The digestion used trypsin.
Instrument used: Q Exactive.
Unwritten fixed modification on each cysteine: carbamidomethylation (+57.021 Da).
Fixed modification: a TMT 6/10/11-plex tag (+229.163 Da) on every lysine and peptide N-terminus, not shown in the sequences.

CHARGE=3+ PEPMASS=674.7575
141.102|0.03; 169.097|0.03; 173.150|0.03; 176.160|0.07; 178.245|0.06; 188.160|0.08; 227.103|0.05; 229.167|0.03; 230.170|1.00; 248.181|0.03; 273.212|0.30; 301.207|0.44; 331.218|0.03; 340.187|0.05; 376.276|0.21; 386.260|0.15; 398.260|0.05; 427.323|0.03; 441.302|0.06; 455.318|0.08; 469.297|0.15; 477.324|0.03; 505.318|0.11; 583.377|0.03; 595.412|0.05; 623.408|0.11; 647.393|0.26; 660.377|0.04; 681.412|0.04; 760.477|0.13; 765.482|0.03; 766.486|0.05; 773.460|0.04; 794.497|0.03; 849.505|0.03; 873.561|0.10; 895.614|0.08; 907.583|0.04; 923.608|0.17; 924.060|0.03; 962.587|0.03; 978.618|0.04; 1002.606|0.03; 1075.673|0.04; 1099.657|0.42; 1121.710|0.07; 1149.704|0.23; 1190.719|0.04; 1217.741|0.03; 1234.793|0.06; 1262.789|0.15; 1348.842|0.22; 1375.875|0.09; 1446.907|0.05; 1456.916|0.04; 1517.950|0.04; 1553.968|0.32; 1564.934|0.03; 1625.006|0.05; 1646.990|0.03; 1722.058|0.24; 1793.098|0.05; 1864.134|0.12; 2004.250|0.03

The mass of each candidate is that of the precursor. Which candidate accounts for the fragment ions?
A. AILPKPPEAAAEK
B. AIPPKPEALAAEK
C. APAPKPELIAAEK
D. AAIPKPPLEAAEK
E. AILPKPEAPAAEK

Answer: C (APAPKPELIAAEK).

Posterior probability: 99%
Marked peaks: tag ion 230.170, b1 301.207, y8 1099.657, y10 1553.968, a1 273.212, y4 647.393, y12 1722.058, b7 1149.704, y1 376.276, b5 923.608, b8 1262.789, b3 469.297, y5 760.477, internal-PAPK 623.408, y2 505.318, y6 873.561, b9 1375.875, internal-PK 455.318, a5 895.614, a7 1121.710, a8 1234.793, a3 441.302, b10 1446.907, internal-PEL 340.187, internal-PE 227.103, y11 1625.006, b2 398.260, y9 1456.916, internal-PKPE 681.412, internal-PKPELI 907.583, b11 1517.950, internal-PAPKPE 849.505, internal-PA-CO 141.102, internal-PKPEL 794.497, internal-PA 169.097, internal-PK-CO 427.323, b12 1646.990, y7 1002.606